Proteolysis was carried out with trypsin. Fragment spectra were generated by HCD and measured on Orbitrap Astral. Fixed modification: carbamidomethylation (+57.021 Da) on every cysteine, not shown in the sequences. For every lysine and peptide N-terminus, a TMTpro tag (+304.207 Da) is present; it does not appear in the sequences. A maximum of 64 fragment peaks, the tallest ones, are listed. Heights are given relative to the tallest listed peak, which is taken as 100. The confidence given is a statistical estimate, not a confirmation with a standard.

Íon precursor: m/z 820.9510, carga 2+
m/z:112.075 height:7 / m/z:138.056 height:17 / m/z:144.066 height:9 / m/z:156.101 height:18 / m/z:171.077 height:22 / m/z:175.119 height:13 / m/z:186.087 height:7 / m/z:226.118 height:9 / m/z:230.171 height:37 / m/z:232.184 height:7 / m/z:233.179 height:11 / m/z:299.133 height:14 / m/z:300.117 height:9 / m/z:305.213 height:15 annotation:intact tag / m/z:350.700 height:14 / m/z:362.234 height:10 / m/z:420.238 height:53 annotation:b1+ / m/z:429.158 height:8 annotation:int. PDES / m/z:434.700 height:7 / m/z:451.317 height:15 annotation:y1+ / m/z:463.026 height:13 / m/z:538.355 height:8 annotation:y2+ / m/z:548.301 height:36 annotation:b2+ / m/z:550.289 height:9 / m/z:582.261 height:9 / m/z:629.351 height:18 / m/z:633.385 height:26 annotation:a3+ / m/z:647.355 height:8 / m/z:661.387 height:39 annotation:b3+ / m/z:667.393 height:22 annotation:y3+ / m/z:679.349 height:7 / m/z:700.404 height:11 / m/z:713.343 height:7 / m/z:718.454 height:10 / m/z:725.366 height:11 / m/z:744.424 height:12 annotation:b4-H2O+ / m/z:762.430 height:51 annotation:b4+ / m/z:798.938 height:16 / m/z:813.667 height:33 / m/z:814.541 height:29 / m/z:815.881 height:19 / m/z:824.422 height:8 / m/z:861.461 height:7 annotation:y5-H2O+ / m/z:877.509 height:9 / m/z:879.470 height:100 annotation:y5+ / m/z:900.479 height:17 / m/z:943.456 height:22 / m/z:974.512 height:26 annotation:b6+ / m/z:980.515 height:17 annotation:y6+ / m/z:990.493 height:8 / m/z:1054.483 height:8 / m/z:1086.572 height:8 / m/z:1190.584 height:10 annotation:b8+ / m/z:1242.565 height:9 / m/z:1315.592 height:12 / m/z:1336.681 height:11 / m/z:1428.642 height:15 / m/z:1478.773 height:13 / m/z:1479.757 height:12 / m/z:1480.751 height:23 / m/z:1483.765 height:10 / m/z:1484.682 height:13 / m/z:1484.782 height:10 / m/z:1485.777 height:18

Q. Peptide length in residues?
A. 9 residues.

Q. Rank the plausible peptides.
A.
1. DQLTPDESK (prob. 0.99)

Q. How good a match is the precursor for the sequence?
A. Calculated m/z: 820.9530; error: -2.4 ppm.

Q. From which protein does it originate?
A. Reticulocalbin-1 (RCN1, Q15293), residues 73 to 81.

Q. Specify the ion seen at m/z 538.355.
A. The annotation at m/z 538.355 is y2+, which stands for the last 2 residues (SK), charge 1+.